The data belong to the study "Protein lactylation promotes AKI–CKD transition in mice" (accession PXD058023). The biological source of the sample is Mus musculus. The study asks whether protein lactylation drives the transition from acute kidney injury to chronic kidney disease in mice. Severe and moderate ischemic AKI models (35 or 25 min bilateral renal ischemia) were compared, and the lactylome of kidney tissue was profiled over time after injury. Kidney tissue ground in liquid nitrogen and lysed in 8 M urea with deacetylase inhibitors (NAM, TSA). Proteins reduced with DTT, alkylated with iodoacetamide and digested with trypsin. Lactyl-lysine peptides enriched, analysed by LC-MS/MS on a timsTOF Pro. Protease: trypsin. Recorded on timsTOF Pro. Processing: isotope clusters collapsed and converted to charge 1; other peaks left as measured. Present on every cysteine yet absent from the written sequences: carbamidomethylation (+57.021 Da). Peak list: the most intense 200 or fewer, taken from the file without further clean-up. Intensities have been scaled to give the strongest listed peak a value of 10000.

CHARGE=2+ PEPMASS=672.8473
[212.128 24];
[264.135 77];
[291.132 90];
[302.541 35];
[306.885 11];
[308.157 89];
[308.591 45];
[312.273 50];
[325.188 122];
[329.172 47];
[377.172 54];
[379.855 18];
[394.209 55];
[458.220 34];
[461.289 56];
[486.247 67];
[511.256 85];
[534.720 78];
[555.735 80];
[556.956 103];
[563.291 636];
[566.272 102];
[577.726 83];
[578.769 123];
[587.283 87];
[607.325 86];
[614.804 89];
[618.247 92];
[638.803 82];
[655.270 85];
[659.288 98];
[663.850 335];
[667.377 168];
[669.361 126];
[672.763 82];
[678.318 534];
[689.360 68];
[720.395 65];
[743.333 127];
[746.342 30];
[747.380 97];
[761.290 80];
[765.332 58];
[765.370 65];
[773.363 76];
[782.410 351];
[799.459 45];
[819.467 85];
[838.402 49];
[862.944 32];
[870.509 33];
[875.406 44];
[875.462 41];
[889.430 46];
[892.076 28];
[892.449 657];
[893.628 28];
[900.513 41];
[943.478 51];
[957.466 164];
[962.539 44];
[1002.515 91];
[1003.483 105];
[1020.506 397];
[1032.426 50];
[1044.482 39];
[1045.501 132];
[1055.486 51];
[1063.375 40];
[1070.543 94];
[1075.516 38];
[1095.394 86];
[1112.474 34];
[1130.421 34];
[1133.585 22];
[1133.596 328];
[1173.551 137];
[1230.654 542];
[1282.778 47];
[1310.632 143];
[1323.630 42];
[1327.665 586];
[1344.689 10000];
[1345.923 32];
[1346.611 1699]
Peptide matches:
1. NPLQK(+86.04)DPQYR - good
Elemental formula: C59H93N17O19 | Mass error: -2.5 ppm | Species: Mus musculus
Fragment matches: b_3-NH3 (308.157); b_3 (325.188); y_4 (563.291); y_9-NH3^2 (607.325); precursor-H2O^2 (663.850); b_5 (667.377); y_5 (678.318); b_6-NH3 (765.370); b_6 (782.410); y_6 (892.449); y_7-H2O (1002.515); y_7-NH3 (1003.483); y_7 (1020.506); y_8 (1133.596); y_9 (1230.654); precursor (1344.689)